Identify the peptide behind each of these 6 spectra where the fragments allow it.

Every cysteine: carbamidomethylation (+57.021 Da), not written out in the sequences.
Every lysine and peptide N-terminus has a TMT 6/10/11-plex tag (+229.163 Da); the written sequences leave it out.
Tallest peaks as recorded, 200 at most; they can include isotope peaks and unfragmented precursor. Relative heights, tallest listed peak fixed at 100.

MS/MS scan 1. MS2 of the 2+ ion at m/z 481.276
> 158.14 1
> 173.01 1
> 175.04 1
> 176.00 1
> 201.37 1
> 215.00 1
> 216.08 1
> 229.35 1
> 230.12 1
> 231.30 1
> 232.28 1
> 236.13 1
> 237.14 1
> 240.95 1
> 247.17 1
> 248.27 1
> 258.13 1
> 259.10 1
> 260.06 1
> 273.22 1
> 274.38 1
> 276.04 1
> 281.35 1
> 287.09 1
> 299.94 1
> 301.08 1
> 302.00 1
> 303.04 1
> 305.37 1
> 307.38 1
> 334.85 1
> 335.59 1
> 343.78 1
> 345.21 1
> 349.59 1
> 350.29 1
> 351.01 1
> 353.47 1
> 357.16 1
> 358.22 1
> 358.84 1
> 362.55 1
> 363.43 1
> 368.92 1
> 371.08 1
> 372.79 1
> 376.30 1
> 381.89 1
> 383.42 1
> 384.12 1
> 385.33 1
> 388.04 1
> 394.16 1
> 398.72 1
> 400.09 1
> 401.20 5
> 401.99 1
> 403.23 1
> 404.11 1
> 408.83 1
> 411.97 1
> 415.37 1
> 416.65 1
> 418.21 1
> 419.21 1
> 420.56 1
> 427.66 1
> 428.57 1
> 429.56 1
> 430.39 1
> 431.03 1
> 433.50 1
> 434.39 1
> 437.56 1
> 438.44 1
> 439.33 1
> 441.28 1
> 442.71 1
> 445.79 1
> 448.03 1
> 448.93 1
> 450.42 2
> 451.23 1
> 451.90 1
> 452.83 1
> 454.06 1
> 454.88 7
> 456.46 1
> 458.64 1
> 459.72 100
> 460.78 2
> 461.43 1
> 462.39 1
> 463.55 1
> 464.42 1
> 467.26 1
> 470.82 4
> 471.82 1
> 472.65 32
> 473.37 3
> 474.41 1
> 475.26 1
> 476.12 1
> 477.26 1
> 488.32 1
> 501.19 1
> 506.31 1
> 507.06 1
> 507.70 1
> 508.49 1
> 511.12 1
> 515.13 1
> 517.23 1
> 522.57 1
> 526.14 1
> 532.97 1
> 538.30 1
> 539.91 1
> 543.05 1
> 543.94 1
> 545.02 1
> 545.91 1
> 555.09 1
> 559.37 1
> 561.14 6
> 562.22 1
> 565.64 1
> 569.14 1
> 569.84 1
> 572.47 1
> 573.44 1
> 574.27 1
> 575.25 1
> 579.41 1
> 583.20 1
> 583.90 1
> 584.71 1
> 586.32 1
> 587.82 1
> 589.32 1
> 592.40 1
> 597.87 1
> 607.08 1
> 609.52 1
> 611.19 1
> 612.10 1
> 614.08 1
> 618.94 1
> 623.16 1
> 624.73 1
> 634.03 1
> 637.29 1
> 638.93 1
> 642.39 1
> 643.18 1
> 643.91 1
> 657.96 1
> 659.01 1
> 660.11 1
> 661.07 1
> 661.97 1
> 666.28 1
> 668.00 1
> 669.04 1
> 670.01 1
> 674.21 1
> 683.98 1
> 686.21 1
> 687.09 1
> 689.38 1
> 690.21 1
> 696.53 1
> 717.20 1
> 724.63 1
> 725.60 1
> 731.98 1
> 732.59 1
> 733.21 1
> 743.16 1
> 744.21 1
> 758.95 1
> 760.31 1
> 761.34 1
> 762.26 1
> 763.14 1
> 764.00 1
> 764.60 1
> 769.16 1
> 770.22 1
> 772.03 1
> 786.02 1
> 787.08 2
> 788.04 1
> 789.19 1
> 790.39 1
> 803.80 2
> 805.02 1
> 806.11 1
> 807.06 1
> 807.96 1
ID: none found

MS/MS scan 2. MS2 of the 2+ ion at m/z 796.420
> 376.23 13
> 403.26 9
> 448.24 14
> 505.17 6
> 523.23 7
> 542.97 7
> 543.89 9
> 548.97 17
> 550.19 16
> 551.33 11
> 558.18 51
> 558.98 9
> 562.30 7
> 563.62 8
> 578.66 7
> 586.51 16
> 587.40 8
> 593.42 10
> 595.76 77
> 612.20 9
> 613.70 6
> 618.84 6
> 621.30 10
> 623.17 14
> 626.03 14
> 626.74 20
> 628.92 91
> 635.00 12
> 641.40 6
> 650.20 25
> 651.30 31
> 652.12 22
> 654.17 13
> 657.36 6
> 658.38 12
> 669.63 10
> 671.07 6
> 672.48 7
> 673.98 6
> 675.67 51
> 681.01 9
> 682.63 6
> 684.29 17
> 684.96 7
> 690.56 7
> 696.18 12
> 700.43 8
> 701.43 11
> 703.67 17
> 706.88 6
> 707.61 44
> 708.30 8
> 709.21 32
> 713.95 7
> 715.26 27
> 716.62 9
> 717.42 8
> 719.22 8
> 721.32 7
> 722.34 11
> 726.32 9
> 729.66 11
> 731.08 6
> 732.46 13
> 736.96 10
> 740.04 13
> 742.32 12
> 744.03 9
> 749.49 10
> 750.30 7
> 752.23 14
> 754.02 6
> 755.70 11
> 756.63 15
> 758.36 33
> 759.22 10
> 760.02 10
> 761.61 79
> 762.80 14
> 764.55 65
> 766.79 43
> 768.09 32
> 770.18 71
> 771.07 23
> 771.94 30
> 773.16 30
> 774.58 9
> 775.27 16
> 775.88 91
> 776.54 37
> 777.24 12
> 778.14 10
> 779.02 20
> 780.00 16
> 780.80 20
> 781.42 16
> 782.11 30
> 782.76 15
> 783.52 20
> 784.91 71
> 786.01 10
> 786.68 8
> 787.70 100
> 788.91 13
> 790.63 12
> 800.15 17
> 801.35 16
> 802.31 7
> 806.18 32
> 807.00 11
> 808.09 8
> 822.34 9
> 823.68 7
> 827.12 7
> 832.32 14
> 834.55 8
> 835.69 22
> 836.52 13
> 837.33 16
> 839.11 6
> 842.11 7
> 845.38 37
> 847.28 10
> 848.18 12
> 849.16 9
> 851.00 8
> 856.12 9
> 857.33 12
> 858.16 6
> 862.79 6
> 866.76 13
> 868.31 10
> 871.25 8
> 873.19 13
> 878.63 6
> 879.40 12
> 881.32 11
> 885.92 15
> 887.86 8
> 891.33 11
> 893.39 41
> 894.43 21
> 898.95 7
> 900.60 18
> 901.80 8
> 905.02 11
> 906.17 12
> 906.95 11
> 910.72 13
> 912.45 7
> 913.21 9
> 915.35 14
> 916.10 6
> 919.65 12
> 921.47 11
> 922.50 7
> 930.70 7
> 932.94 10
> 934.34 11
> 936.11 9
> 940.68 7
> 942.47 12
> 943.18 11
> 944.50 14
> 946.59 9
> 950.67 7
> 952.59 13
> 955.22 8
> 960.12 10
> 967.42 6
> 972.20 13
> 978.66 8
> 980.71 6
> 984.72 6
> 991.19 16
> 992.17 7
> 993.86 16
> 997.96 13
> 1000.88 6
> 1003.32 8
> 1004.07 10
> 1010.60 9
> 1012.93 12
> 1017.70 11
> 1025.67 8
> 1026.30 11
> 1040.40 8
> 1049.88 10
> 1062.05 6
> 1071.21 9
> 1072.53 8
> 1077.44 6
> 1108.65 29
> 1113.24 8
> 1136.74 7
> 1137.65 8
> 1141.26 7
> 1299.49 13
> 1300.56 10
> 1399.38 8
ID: unidentified

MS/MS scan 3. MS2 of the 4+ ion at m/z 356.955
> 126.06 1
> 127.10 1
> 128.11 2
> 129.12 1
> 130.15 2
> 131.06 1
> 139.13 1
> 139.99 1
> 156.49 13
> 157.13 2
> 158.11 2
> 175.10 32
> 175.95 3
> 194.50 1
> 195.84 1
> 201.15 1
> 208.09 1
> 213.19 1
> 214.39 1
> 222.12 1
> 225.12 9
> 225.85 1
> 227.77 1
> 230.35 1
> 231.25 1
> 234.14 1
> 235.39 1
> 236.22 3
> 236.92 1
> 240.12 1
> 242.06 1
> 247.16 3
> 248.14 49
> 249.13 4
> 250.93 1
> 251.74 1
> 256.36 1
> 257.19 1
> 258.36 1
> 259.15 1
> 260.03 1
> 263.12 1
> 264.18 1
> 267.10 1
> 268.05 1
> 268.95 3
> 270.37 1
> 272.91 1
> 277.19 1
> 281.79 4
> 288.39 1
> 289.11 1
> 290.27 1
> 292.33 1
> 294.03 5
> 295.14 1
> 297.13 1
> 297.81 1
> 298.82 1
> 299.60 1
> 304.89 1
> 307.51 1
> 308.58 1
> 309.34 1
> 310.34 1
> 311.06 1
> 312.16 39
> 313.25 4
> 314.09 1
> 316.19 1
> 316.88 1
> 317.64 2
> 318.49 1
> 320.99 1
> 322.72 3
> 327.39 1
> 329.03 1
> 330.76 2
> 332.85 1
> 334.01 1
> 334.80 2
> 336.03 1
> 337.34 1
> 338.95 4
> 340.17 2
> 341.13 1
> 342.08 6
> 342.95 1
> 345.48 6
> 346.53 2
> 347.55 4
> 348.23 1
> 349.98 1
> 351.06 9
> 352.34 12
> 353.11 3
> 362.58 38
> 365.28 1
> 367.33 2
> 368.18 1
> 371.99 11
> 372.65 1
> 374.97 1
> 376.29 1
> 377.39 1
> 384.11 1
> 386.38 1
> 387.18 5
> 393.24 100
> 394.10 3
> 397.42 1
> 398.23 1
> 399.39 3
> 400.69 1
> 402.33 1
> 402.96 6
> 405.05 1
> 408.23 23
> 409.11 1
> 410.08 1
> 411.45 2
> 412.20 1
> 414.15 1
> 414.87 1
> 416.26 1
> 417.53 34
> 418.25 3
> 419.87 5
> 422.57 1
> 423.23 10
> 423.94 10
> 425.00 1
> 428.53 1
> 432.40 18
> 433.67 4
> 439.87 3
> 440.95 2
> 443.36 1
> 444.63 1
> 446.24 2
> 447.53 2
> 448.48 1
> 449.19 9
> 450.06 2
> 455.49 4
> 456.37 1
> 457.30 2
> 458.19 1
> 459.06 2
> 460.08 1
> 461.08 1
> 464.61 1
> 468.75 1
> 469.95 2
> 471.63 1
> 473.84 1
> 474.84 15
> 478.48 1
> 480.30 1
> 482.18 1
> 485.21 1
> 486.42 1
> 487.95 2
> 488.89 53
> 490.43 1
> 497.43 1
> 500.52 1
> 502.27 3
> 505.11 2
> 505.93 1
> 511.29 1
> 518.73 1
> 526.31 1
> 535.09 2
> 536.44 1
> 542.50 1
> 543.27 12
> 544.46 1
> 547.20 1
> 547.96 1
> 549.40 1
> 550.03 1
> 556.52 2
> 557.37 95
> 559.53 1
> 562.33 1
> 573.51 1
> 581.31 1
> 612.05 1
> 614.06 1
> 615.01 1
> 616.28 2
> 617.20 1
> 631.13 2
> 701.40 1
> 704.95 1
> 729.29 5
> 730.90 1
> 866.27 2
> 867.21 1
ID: unknown

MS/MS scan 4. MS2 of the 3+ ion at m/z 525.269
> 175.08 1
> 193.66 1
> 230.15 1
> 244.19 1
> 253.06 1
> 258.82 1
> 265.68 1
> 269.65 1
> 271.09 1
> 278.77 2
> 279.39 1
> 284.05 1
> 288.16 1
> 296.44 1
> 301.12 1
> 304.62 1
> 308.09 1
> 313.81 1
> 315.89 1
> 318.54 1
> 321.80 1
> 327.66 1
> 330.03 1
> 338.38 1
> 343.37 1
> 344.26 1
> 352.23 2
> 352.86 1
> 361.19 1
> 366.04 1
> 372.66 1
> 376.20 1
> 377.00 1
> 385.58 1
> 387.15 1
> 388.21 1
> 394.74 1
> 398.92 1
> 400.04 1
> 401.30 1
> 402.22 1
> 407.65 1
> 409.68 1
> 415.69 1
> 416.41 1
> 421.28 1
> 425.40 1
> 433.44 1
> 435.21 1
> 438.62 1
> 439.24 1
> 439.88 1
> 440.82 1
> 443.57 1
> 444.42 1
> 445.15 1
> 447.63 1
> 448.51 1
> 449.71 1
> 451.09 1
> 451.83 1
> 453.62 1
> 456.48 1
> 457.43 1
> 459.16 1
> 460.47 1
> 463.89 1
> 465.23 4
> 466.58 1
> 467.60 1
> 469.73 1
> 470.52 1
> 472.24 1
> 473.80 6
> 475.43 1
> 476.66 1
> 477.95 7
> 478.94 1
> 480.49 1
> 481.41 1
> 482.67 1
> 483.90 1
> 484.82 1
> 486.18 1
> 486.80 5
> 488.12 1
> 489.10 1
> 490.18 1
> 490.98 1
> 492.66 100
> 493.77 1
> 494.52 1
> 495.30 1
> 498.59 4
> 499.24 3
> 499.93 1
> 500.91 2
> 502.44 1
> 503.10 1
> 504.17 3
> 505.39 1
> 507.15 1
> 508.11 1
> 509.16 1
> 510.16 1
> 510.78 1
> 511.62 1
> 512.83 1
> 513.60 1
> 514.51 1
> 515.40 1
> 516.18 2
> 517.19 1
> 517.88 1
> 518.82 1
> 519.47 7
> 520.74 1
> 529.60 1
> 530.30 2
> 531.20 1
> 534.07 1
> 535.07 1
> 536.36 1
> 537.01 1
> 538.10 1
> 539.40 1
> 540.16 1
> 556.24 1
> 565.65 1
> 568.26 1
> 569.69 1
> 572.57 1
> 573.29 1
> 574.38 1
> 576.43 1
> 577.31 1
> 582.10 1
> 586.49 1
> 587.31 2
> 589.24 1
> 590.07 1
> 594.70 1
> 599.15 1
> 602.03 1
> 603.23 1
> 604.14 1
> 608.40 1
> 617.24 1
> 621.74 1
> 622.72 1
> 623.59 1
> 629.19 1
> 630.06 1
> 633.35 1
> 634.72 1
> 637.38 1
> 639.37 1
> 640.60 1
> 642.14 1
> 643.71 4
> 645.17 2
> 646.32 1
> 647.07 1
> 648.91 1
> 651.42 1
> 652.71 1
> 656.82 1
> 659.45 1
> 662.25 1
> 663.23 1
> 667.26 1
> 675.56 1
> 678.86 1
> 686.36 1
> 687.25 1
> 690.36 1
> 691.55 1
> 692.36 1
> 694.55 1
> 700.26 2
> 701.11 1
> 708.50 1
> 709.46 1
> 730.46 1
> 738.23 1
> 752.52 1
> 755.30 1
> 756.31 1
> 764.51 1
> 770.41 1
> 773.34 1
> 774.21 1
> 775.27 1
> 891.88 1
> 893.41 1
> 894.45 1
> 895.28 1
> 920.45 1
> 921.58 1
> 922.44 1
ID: RTS(ph)FQDELIR
Confidence in the match: favoured, 65%
Other contenders: RT(ph)SFQDELIR [outside chance, 30%]
The fragments leave the site open.
Fragment annotation for the leading candidate:
- 492.66: precursor-H3PO4³⁺
- 519.47: precursor-H2O³⁺
- 473.80: b6-H3PO4²⁺
- 465.23: b5²⁺
- 643.71: b8²⁺
- 278.77: b3-H3PO4²⁺
- 530.30: y4
- 700.26: b9²⁺
- 531.20: y4+i

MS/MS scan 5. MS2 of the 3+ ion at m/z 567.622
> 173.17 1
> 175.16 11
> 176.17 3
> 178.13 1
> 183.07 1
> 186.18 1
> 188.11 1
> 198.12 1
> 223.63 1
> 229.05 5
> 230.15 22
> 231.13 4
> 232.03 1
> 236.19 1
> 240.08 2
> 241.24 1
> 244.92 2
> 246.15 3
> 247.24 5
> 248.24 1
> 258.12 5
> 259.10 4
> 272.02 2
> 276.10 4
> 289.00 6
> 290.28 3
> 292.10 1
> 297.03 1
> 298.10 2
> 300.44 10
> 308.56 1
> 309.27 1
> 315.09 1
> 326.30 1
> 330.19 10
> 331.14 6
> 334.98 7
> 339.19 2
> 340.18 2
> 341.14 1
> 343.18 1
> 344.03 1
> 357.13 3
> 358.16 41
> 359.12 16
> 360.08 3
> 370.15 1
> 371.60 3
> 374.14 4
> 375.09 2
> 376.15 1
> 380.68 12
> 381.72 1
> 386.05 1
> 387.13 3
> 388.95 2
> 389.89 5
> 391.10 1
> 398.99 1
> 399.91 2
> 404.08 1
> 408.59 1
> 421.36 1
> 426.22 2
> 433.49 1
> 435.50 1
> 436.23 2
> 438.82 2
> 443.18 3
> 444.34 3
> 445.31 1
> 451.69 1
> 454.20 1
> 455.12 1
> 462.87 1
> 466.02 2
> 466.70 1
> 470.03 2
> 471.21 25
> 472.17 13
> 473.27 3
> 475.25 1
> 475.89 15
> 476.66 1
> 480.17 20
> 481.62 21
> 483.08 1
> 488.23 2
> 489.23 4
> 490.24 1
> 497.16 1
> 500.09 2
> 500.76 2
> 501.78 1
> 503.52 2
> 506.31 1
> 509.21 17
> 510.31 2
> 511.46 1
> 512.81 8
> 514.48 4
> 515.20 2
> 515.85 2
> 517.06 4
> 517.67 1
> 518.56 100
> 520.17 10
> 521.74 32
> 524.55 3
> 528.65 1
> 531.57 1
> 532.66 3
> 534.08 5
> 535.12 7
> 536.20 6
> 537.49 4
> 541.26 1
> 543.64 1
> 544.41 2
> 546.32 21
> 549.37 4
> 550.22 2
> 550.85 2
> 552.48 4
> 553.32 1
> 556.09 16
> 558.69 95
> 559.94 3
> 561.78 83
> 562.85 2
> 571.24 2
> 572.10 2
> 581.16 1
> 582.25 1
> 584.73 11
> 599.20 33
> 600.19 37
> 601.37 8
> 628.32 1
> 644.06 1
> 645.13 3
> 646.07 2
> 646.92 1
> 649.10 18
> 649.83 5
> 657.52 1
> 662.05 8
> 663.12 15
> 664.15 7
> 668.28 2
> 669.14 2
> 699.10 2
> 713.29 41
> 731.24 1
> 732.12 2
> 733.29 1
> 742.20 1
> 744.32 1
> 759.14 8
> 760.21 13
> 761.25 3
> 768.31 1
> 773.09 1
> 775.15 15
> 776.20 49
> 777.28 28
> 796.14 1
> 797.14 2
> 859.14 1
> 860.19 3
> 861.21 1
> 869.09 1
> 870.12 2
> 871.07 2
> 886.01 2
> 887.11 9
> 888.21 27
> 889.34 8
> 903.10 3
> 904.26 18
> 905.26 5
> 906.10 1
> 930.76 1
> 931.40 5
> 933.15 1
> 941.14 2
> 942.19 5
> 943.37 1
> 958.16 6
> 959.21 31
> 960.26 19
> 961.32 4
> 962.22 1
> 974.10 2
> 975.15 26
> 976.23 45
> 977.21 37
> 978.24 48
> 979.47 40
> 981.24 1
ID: unknown

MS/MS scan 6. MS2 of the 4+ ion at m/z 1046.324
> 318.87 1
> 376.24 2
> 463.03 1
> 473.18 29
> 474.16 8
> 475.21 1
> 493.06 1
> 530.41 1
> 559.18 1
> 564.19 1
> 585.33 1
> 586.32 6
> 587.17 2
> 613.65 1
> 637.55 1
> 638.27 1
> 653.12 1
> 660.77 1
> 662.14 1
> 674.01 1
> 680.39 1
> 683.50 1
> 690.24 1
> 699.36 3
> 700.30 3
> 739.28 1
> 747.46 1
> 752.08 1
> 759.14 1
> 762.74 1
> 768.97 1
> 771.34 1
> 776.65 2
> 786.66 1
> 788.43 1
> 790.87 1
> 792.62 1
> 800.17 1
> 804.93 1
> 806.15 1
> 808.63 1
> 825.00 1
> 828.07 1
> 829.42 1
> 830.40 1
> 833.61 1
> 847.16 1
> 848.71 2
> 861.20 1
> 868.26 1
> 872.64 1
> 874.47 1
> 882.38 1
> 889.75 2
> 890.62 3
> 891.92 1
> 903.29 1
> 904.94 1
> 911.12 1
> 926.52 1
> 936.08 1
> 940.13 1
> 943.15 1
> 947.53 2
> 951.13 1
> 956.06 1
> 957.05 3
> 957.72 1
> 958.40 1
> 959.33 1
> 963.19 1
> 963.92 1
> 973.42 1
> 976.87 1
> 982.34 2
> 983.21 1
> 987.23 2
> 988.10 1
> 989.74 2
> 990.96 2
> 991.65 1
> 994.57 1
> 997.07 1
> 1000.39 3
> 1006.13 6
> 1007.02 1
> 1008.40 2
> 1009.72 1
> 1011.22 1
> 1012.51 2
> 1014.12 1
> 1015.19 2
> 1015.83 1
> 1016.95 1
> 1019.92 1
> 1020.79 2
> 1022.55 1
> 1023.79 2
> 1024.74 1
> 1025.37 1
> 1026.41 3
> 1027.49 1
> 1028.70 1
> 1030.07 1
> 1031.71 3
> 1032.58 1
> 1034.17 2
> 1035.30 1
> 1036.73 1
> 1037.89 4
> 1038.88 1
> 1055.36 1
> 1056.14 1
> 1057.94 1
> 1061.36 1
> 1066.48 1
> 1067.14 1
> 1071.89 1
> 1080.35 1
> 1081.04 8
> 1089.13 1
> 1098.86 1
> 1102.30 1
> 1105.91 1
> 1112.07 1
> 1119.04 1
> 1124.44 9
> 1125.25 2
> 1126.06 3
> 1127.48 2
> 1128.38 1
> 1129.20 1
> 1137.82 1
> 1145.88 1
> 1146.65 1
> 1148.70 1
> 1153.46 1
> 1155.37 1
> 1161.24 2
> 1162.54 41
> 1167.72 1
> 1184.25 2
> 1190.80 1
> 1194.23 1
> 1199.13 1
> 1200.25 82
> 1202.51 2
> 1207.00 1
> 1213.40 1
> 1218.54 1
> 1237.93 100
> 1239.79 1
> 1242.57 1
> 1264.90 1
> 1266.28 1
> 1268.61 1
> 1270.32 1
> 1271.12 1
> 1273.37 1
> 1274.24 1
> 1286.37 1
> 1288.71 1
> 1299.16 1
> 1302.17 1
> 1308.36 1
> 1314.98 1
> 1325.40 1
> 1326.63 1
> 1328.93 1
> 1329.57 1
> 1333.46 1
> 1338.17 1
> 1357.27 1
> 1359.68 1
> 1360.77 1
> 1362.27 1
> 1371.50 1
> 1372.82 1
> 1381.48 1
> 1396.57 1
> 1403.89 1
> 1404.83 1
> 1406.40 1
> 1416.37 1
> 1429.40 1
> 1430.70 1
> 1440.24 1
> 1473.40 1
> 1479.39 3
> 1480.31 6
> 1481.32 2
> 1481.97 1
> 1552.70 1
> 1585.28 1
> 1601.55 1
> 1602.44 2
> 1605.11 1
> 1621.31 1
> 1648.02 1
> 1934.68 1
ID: AFEAQNPDPTAPVVLLSEPACAHALEPLAMLLLPK
Confidence in the match: probable, 90%
Fragment annotation:
- 473.18: y2
- 1124.44: b30³⁺
- 474.16: y2+i
- 586.32: y3
- 1037.89: y17²⁺
- 699.36: y4
- 987.23: b7
- 587.17: y3+i
- 1127.48: y8
- 376.24: y1
- 988.10: b7+i
- 1128.38: y8+i

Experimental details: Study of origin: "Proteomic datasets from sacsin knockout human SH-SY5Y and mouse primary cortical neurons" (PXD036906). Biological source: Mus musculus. The study asks how loss of sacsin, the protein mutated in the inherited cerebellar ataxia ARSACS, causes cellular deficits. Sacsin knockout and wild type human SH-SY5Y cells and mouse primary cortical neurons were profiled by proteome, phosphoproteome, kinome and surfaceome analyses. The single run here is a TMT-multiplexed primary neuron proteome search result that combines both genotypes. Digest: trypsin. Fragmentation mode: CID. Fragment m/z values are accurate only to about 0.5.